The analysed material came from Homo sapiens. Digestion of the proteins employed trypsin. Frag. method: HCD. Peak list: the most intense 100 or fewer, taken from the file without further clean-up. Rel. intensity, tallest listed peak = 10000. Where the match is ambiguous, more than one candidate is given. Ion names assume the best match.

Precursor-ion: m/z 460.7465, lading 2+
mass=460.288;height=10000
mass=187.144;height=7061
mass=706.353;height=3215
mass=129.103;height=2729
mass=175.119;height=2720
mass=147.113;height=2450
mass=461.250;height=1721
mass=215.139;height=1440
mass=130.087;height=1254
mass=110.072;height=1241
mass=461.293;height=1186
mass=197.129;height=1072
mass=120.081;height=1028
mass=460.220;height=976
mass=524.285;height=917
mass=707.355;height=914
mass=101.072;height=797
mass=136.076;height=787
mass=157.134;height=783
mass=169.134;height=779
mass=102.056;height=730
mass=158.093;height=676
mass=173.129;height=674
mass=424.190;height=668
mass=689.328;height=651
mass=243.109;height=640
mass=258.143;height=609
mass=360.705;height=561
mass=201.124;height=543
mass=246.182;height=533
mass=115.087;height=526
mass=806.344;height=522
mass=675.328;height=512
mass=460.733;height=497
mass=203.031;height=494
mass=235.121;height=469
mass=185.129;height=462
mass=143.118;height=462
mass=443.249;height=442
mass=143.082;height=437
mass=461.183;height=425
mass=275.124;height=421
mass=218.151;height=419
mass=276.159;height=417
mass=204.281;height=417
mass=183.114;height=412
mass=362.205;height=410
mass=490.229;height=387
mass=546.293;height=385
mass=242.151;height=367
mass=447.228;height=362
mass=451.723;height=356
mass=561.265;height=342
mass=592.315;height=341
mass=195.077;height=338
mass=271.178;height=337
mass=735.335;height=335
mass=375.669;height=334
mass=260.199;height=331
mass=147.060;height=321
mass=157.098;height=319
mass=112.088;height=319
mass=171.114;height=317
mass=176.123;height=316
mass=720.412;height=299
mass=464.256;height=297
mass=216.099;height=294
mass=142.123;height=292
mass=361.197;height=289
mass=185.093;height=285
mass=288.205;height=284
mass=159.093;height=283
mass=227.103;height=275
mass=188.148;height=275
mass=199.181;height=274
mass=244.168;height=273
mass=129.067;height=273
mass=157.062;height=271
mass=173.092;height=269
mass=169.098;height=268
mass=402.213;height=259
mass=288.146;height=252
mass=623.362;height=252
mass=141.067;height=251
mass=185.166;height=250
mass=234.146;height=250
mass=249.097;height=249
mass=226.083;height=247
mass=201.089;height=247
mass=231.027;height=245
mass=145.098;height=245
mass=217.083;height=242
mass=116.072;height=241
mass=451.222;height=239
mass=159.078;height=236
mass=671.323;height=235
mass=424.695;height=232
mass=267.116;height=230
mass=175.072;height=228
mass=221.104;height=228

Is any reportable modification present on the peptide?
Yes. What should be reported: dioxidation on W5.

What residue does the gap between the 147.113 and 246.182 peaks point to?
Difference 99.069, in line with valine (V) (residue mass 99.068).

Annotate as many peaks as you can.
147.113 y1 +K, 246.182 y2 +V, 464.256 y3 +W[Dioxidation], 592.315 y4 +Q, 706.353 y5 +N, 215.139 b2 +TI, 129.103 y1-H2O, 130.087 y1-NH3, 447.228 y3-NH3, 288.146 y4-NH3^2, 689.328 y5-NH3, 197.129 b2-H2O, 187.144 a2, 101.072 imm. Q, 159.093 imm. W, 188.148 a2 13C, 707.355 y5 13C

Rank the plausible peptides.
* TINQW[Dioxidation]VK (prob. 0.90)

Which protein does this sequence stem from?
Leukocyte elastase inhibitor (SERPINB1, P30740), residues 131 to 137.